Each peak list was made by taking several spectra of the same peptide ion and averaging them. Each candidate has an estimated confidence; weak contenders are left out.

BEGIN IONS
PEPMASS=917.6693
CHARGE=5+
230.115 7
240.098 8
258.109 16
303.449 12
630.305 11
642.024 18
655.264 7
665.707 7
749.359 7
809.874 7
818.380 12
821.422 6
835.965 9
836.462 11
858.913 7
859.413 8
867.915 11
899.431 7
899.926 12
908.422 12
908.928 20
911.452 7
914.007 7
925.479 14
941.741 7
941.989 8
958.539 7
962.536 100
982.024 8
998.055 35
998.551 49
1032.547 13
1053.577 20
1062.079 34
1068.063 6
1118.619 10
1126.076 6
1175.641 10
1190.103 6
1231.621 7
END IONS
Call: QEPTDTPVSHDDTIVVTAAEQNLQAPGVSTITADEIRKNPVAR, probability 60%
Peak annotations:
- y18 2+, 962.536
- y19 2+ iso1, 998.551
- y19 2+, 998.055
- y20 2+, 1062.079
- y20-NH3 2+, 1053.577
- y18 3+, 642.024
- b2, 258.109
- b15 2+, 818.380
- y15 2+ iso1, 836.462
- b16 2+, 867.915
- y22 2+, 1175.641
- y21 2+, 1118.619
- y15 2+, 835.965
- b16-NH3 2+, 859.413
- b2-H2O, 240.098
- b15-NH3 2+, 809.874
- b16-H2O 2+, 858.913
- y19 3+, 665.707
- y17 2+, 914.007
- a2, 230.115
- b6-NH3, 655.264

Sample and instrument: Sample source (organism): Escherichia coli. Fragmented by HCD.